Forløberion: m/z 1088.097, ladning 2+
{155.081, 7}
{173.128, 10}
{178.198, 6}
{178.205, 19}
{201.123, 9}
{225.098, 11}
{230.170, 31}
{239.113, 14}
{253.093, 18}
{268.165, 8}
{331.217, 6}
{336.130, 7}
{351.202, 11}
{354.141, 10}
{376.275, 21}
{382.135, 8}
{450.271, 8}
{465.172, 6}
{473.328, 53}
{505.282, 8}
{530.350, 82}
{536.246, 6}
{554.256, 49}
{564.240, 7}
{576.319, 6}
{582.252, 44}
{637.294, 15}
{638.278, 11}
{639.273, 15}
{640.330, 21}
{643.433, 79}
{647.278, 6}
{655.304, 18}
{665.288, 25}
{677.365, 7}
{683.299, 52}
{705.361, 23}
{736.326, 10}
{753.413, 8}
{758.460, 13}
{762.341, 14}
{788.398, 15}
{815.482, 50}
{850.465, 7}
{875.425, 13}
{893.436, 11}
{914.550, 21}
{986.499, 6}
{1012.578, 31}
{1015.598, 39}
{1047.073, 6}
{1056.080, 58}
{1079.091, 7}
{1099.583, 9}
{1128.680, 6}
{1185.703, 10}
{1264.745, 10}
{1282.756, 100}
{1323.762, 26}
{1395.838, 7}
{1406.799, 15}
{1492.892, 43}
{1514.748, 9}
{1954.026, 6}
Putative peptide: SLEDHTPLPGITVGDIGPK[TMT6plex]
Probability: 0.99
Modifications: a TMT 6/10/11-plex tag on K19; Chemical formula: C94[13C]4H160N23[15N]O31; Monoisotopic mass: 2174.1786 Da; Backbone bonds with an ion: 15 of 18; Protein match: Peroxisomal acyl-coenzyme A oxidase 2 (Acox2, Q9QXD1); Position in protein: 226-244; Organism: Mus musculus; Neutral mass: 2174.179 Da; Stretches of unproven order: S1-L2, E3-H5
Marked peaks: 155.08 internal-PG | 173.13 a2 | 201.12 b2 | 225.10 internal-DH-CO | 230.17 whole tag | 239.11 internal-HT | 253.09 internal-DH | 268.17 internal-LPG | 336.13 internal-DHT-H2O | 354.14 internal-DHT | 376.28 y1 | 382.14 internal-EDH | 473.33 y2 | 530.35 y3 | 554.26 a5 | 564.24 b5-H2O | 582.25 b5 | 643.43 y4 | 655.30 a6 | 665.29 b6-H2O | 683.30 b6 | 758.46 y5 | 762.34 b7-H2O | 815.48 y6 | 875.43 b8-H2O | 893.44 b8 | 914.55 y7 | 1015.60 y8 | 1079.09 precursor-H2O(2+) | 1128.68 y9 | 1185.70 y10 | 1264.75 y11-H2O | 1282.76 y11 | 1395.84 y12 | 1492.89 y13 | 1514.75 b15-H2O

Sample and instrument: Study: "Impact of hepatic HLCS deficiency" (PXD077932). The sample is from Mus musculus. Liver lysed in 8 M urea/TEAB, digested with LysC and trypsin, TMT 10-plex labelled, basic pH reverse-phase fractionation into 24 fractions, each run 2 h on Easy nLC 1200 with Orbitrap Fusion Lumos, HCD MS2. Experimental condition: run type: fraction series; material: liver; genotype: Hlcs floxed; time: 24 h fasted; tmt mix: eGFP-injected control and iCre-injected Hlcs liver knockout; fraction: 15. Digestion of the proteins employed trypsin. Fragmentation was carried out by HCD, with Orbitrap Fusion Lumos as the instrument.